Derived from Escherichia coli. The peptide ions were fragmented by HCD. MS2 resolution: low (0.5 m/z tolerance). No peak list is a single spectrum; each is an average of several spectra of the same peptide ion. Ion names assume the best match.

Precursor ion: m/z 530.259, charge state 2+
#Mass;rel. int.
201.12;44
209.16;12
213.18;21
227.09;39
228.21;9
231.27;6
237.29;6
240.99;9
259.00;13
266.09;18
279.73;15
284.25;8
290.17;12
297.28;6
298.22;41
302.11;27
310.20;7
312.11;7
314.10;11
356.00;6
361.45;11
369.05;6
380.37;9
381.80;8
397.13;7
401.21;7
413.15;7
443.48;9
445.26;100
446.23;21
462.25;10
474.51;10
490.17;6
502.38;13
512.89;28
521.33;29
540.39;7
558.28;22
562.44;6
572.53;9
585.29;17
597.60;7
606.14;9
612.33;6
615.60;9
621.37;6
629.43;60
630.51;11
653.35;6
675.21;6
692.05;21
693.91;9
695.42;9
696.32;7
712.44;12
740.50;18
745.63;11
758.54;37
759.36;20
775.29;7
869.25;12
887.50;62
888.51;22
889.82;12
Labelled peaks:
445.26,y4
887.50,y8
629.43,y6
298.22,y3
227.09,y2
758.54,y7
521.33,parent-H2O²⁺
302.11,b3
558.28,y5
888.51,y8+i
446.23,y4+i
759.36,y7+i
279.73,y5²⁺
502.38,b5
209.16,y2-H2O
630.51,y6+i
284.25,b3-H2O
413.15,b4-H2O
540.39,y5-H2O
Best hit: TAEEAIFAAH 0.99
PTMs: none
Formula: C47H70N12O16
Share of listed intensity explained: 53%
Bond coverage: 7 of 9
Residues whose order the peaks leave open: T1-A2, A9-H10